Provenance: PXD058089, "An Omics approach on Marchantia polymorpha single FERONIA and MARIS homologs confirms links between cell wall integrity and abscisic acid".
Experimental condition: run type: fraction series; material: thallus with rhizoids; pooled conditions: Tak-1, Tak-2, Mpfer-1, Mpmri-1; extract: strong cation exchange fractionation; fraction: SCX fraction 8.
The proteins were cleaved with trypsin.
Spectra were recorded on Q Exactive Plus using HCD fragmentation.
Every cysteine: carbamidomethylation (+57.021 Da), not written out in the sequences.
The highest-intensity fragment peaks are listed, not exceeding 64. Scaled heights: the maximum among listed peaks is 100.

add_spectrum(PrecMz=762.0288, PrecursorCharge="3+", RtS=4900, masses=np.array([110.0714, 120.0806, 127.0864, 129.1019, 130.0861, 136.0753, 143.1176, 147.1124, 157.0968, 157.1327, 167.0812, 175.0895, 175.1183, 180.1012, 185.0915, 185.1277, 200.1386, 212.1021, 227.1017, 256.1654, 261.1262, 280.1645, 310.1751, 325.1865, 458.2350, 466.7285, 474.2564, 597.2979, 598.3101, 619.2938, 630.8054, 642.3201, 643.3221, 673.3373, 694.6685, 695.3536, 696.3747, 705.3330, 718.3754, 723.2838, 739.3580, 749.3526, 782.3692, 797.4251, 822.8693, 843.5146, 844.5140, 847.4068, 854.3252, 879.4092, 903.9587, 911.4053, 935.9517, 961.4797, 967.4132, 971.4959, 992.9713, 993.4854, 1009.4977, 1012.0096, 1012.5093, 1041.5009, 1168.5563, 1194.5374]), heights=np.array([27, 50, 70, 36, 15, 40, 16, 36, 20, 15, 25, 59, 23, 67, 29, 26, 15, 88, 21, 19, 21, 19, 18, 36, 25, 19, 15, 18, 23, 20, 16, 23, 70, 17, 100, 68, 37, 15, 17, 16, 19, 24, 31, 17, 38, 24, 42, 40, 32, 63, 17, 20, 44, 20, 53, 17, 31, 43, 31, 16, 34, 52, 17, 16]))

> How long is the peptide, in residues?
Number of residues: 21.

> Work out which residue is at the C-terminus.
Lysine (K)

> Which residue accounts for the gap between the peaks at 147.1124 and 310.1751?
Peak-to-peak difference 163.0627; matches tyrosine (Y), residue mass 163.0633.

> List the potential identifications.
{"AMPNILM(ox)FRPADGN(deam)ETAGAYK": 0.95}

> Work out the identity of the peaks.
y19+++ at 694.6685 | y16++ at 879.4092 | a2 at 175.0895 | y19++ at 1041.5009 | imm F at 120.0806 | y17++ at 935.9517 | imm Y at 136.0753 | y16-CH4SO++ at 847.4068 | y15++ at 822.8693 | y1 at 147.1124 | y1-H2O at 129.1019 | int(PNI) at 325.1865 | y19-CH4SO++ at 1009.4977 | y18++ at 992.9713 | y14++ at 749.3526 | y9 at 911.4053 | y7 at 739.3580 | y2 at 310.1751 | y12 at 1194.5374 | y1-NH3 at 130.0861